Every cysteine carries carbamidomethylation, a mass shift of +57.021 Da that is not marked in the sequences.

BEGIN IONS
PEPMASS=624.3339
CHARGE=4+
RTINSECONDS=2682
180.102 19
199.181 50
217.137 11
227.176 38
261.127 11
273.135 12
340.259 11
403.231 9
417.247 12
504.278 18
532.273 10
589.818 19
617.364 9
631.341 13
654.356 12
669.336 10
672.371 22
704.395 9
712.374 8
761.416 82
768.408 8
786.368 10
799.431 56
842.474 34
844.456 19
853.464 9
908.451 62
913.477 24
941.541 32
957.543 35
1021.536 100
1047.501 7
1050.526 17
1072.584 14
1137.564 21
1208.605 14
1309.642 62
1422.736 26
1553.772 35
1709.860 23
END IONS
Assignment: KLNSQTIGVMITASHNPAVDNGVK 0.99
Modified residues: none
Chemical formula: C106H180N32O35S
Calculated mass: 2493.3010 Da
Mass error: +2.2 ppm
Explained intensity: 43%
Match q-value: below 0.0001
Measured neutral mass: 2493.306 Da
Order not shown by the fragments: K1-T6, P17-A18, N21-K24
Fragment ions: 417.247 -> y4, 532.273 -> y5, 631.341 -> y6, 654.356 -> b6-H2O, 672.371 -> b6, 799.431 -> y8, 842.474 -> b8, 913.477 -> y9, 941.541 -> b9, 1050.526 -> y10, 1072.584 -> b10, 1137.564 -> y11, 1208.605 -> y12, 1309.642 -> y13, 1422.736 -> y14, 1553.772 -> y15, 1709.860 -> y17
Further peaks fit a co-eluting peptide: LILM[Oxidation]GSITGQAK/2 at m/z 624.35, with 227.176 -> b2, 340.259 -> b3, 403.231 -> y4, 504.278 -> y5, 617.364 -> y6, 704.395 -> y7, 761.416 -> y8, 908.451 -> y9, 1021.536 -> y10

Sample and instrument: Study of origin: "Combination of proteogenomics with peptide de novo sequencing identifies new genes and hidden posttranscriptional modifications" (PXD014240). This one is from Sordaria macrospora. Sample conditions: strain: R19027 (wild type); genotype: wild type; genome: PRJNA391581; material: mycelium; time: 7 days; medium: BMM liquid medium; method: trypsin digestion, pH 8. Protease used: trypsin.